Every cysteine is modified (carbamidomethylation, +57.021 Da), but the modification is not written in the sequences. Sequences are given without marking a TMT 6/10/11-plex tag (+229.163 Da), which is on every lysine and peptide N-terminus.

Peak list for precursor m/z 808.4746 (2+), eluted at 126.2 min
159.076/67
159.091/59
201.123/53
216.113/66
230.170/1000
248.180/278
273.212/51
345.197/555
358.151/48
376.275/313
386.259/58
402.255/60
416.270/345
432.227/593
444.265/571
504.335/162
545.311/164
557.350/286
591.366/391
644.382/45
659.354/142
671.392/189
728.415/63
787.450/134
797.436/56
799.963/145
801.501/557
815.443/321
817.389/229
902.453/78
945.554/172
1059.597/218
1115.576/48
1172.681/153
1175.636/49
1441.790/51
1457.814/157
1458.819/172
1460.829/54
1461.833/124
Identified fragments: int(IS) = 201.123 | whole tag = 230.170 | b_1 = 345.197 | y_1 = 376.275 | a_2 = 416.270 | b_2 = 444.265 | y_2 = 504.335 | b_3 = 557.350 | y_3 = 591.366 | b_4 = 671.392 | b_5 = 728.415 | a_6 = 787.450 | b_6-H2O = 797.436 | precursor-NH3^2+ = 799.963 | y_5 = 801.501 | b_6 = 815.443 | y_7 = 945.554 | y_8 = 1059.597 | y_9 = 1172.681
Best hit: DVINGSPISQK - 99%
Modified residues: only the fixed ones
Elemental formula: C65[13C]8H124N16[15N]2O22
Calculated monoisotopic mass: 1614.9347 Da
Precursor error: -0.0 ppm
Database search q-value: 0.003
From protein: Complement factor H (CFH, P08603)
Location: 214-224
Taxon: Homo sapiens
Observed mass: 1614.935 Da
Specificity: one end was not made by the enzyme
Residues the ladder does not order: P7-I8

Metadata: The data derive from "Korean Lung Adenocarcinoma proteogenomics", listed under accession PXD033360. In terms of species, the sample is from Homo sapiens. Sample details: material: lung tissue; clinical group: never-smoker lung adenocarcinoma without EGFR or ALK alteration; extract: tryptic peptides, high-pH reversed-phase fraction, global proteome; fraction: 24. Protease used: trypsin. Peptides were fragmented with HCD and the spectra were recorded on Q Exactive.